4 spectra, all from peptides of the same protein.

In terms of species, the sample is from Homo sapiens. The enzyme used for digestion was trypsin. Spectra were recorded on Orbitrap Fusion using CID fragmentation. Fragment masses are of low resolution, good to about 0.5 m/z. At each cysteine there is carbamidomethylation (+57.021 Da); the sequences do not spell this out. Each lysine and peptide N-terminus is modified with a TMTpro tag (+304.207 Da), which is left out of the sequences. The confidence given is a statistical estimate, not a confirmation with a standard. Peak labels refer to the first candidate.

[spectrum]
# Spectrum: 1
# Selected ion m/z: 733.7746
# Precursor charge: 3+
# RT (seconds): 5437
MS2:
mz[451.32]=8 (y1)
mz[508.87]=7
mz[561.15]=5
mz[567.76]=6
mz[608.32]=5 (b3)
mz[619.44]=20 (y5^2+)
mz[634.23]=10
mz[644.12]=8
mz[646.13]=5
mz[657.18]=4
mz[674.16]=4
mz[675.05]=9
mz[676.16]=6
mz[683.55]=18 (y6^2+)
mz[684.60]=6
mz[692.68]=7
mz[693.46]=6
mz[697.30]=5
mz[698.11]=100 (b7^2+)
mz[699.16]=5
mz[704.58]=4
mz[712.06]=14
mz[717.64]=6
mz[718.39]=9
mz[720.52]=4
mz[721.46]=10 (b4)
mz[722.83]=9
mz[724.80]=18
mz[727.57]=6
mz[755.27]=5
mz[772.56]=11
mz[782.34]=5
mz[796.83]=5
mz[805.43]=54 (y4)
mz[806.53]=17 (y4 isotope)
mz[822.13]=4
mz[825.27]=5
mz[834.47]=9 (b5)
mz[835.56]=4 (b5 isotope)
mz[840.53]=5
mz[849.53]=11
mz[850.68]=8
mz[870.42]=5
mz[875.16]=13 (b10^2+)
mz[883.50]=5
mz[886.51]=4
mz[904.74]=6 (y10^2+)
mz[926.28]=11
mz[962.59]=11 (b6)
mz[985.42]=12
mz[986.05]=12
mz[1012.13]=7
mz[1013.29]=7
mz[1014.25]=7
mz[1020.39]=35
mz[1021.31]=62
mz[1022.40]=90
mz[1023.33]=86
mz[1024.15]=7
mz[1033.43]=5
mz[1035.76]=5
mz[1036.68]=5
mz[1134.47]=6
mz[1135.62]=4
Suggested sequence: SESLIQKPQEK (99%)

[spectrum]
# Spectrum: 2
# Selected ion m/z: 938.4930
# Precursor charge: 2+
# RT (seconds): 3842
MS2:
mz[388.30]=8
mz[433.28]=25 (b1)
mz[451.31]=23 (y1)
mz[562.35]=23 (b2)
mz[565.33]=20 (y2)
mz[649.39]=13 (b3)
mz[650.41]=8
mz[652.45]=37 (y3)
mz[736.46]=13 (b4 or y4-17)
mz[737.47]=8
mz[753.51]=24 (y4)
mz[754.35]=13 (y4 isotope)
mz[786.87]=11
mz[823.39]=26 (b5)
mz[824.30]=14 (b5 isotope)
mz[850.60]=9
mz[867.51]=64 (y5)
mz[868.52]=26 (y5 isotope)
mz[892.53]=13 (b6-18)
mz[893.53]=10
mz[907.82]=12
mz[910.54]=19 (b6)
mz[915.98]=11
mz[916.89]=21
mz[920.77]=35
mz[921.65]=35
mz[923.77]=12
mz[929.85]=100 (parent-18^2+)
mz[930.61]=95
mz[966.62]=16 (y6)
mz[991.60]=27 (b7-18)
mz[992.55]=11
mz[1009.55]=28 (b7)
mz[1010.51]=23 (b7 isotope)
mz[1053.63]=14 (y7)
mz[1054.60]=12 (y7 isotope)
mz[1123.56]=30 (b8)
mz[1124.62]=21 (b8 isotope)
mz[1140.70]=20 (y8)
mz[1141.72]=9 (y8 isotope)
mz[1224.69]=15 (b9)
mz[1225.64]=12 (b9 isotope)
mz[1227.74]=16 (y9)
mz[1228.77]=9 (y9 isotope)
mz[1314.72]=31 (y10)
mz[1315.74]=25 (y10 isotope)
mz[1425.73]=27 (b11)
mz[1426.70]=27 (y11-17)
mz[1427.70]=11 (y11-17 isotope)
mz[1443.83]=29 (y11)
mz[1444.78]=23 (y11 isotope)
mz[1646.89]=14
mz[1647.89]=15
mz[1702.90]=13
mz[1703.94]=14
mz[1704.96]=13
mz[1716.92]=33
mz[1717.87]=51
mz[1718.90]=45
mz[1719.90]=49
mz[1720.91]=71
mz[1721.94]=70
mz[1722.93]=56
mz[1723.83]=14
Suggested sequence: QESSSSVNTSNK (99%)

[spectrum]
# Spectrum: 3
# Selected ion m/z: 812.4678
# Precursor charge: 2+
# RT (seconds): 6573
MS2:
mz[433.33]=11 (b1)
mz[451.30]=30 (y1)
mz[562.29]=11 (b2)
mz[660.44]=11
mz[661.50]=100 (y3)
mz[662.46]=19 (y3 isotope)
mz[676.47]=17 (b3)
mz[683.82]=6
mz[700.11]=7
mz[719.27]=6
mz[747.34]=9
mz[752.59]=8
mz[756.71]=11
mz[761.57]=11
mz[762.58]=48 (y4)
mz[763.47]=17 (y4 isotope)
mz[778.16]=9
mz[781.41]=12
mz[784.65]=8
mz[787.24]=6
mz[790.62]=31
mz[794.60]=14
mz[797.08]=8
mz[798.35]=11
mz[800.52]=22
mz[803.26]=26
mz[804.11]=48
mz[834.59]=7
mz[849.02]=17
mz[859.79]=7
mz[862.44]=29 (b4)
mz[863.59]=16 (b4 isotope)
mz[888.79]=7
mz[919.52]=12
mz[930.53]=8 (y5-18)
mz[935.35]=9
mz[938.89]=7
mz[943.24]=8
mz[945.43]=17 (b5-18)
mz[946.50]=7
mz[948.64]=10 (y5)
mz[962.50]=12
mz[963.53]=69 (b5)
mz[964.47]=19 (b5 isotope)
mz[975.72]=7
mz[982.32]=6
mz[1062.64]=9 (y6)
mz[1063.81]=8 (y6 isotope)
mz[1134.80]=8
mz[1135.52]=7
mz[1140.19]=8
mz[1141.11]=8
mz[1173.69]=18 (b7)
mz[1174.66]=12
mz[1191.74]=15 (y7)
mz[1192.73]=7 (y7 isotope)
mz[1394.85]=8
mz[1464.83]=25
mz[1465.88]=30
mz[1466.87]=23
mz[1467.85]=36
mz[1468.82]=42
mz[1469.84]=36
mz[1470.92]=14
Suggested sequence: QENWTPLK (99%)

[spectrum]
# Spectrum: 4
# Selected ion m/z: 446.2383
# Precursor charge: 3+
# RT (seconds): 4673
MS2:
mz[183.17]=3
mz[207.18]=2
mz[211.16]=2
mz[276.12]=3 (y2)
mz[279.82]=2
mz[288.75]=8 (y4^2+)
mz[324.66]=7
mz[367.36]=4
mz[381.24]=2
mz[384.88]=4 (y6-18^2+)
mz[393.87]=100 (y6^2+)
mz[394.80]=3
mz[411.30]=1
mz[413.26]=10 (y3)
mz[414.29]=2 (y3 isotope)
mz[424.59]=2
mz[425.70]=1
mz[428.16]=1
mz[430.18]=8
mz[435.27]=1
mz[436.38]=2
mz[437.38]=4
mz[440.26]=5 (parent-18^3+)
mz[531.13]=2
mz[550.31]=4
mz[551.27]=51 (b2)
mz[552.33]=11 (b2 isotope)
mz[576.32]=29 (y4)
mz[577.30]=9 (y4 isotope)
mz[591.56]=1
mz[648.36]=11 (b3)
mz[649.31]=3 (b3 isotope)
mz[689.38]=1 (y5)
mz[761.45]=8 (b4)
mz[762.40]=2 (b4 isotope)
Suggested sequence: MDPIYHTR (99%)

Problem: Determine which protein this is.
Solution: Tyrosine-protein phosphatase non-receptor type 13 (PTPN13, Q12923).